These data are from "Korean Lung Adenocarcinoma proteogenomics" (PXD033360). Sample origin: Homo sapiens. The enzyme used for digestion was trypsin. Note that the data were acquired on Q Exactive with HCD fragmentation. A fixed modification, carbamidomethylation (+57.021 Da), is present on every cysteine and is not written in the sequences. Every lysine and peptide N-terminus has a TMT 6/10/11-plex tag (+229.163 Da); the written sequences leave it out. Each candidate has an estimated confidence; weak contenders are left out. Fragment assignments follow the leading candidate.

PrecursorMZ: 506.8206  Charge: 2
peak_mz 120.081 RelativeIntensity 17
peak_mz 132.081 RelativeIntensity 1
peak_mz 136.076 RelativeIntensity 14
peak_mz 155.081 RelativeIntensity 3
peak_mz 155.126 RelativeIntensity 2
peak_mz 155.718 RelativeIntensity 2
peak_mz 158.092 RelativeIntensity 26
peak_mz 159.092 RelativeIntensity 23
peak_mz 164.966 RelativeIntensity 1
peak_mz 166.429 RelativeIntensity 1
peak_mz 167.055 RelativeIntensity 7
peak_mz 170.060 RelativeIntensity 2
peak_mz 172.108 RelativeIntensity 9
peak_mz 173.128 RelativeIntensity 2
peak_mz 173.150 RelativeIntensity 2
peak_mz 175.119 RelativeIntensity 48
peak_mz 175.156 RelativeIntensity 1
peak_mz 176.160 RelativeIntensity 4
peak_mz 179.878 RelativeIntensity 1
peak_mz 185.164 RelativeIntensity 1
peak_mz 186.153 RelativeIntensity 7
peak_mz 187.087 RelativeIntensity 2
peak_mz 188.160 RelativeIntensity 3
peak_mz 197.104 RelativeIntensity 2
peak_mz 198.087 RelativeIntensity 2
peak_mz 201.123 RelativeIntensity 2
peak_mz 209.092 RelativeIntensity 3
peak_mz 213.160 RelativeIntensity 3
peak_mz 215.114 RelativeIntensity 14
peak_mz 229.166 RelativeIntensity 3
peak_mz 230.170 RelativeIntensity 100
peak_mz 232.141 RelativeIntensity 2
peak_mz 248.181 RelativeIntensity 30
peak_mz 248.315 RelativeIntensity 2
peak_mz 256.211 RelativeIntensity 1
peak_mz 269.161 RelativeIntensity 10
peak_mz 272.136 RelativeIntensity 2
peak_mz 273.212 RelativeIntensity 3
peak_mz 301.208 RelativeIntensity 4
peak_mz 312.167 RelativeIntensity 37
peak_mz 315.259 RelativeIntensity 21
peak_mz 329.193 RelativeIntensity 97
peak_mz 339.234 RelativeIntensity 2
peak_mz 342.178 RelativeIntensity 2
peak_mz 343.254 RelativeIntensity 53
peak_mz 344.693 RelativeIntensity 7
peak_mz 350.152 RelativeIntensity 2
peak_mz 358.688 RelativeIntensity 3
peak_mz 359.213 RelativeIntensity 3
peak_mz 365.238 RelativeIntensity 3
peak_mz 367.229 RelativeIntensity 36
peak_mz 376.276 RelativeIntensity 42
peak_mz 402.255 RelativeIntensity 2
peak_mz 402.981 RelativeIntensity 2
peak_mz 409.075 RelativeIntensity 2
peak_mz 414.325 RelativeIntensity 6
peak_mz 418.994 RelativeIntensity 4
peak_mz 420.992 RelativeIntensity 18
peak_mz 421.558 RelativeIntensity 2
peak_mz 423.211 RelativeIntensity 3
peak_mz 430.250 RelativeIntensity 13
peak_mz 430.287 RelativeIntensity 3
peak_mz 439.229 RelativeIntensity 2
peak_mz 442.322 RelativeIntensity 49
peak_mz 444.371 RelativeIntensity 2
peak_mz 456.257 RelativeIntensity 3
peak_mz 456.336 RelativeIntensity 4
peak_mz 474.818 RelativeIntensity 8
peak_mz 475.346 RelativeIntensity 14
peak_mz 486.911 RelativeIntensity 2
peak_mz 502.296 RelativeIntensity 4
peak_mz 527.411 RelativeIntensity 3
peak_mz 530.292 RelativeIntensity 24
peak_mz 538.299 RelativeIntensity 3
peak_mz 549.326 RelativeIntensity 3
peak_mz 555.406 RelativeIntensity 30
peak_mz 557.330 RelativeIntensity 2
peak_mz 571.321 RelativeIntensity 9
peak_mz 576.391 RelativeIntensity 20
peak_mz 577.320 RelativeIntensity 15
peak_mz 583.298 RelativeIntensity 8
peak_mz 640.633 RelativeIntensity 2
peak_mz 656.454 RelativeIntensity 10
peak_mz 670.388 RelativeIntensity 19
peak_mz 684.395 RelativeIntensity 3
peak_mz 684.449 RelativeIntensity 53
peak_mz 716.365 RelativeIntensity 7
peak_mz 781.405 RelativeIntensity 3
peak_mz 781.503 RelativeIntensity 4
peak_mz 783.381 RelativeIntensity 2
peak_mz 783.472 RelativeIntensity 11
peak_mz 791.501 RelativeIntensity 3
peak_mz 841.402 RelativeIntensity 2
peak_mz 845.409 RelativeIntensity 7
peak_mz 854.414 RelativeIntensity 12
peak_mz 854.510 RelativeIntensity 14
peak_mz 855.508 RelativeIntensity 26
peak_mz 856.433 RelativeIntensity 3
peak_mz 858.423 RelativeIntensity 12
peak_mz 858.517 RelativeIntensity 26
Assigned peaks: 175.119 y1 +R, 232.141 y2 +G, 329.193 y3 +P, 571.321 y5 +LE, 670.388 y6 +V, 343.254 b1 +L, 442.322 b2 +V, 555.406 b3 +L, 684.449 b4 +E, 781.503 b5 +P, 158.092 y1-NH3, 215.114 y2-NH3, 312.167 y3-NH3, 315.259 a1, 414.325 a2, 527.411 a3, 656.454 a4, 155.081 int PG, 185.164 int VL-CO, 213.160 int VL, 230.170 tag ion
Best candidate: LVLEPGR - secure
PTMs: only the fixed ones; Chemical formula: C43[13C]4H82N11[15N]O12; Monoisotopic mass: 1011.6280 Da; Precursor mass error: -1.3 ppm; Intensity explained: 51%; Backbone bonds with an ion: 6 of 6; From protein: Serine/threonine-protein kinase TBK1 (TBK1, Q9UHD2); Location: 359-365; Organism: Homo sapiens; Measured neutral mass: 1011.627 Da